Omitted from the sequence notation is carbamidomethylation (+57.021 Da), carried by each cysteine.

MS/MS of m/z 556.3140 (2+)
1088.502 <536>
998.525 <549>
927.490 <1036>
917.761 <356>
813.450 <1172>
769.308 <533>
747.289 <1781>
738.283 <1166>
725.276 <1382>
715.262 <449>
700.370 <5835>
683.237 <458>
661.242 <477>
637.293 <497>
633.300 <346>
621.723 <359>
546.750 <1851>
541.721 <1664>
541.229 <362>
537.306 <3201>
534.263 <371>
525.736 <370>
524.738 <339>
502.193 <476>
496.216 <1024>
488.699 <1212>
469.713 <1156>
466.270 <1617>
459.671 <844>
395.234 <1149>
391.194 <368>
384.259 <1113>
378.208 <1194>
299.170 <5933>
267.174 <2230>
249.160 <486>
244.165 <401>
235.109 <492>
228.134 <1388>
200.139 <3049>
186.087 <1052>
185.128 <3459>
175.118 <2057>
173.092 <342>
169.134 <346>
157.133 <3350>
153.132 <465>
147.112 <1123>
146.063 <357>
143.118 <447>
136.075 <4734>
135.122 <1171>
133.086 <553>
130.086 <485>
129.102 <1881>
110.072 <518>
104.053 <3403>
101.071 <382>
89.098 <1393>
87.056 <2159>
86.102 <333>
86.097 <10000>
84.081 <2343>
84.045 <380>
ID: LANIYAAQNK(+6.02) [99%]
Mods: a heavy SILAC label on K10 | Calculated mass: 1110.6129 Da | Intensity explained: 61% | Bonds covered: 9 of 9 | Protein's organism: Mus musculus | Observed mass: 1110.613 Da | Residues whose order the peaks leave open: none
Peak annotations:
  84.045 immonium Q-17
  86.097 immonium L/I
  87.056 immonium N
  101.071 immonium Q
  135.122 y1-18
  136.075 immonium Y
  153.132 y1
  157.133 a2
  185.128 b2
  186.087 internal-AN
  200.139 internal-NI-28
  228.134 internal-NI
  235.109 internal-YA
  267.174 y2
  299.170 b3
  378.208 y3-17
  391.194 internal-NIY
  395.234 y3
  466.270 y4
  537.306 y5
  700.370 y6
  813.450 y7
  927.490 y8
  998.525 y9

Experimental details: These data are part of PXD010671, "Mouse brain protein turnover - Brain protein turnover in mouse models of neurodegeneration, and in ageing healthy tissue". Species: Mus musculus. Conditions of this sample: medium: heavy lysine (13C6-lysine) diet. Digestion: trypsin. The mass spectrometer used was Q Exactive, with HCD as the fragmentation method.